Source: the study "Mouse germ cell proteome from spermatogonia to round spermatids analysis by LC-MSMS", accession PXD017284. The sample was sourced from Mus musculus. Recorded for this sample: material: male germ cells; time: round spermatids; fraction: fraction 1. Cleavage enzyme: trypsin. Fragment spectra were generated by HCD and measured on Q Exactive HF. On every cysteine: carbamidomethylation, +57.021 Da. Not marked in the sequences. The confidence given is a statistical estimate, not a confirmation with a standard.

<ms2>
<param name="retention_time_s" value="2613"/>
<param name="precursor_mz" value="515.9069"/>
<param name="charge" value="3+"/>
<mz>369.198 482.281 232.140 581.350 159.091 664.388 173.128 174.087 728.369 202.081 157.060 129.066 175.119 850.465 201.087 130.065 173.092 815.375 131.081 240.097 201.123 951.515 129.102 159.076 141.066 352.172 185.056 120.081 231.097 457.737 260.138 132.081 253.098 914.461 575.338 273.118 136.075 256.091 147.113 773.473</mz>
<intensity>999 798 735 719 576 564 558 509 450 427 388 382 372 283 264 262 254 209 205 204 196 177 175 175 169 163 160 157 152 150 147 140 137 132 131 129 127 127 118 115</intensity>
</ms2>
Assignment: NSAEETWM(ox)VIHGR - 99%
Modifications: oxidation on M8; Elemental formula: C65H100N20O22S; Monoisotopic mass: 1544.7042 Da; Precursor mass error: -3.4 ppm; Matched intensity: 68%; Protein match: Cytochrome b5 type B (Cyb5b, Q9CQX2); Position in protein: 32-44; Neutral mass: 1544.699 Da; Residues the ladder does not order: N1-S2, E4-T6, W7-M8
Fragment ions:
- y1, 175.119
- y2, 232.140
- y3, 369.198
- y4, 482.281
- y5, 581.350
- y7, 914.461
- y7++, 457.737
- b2, 202.081
- b3, 273.118
- y3-NH3, 352.172
- y6-CH4SO, 664.388
- y7-CH4SO, 850.465
- y8-CH4SO, 951.515
- b2-NH3, 185.056
- b3-NH3, 256.091
- a2, 174.087
- int(SA-CO), 131.081
- int(SA-H2O), 141.066
- int(SA), 159.076
- int(AE-CO), 173.092
- int(AE), 201.087
- int(ET), 231.097
- immonium W, 159.091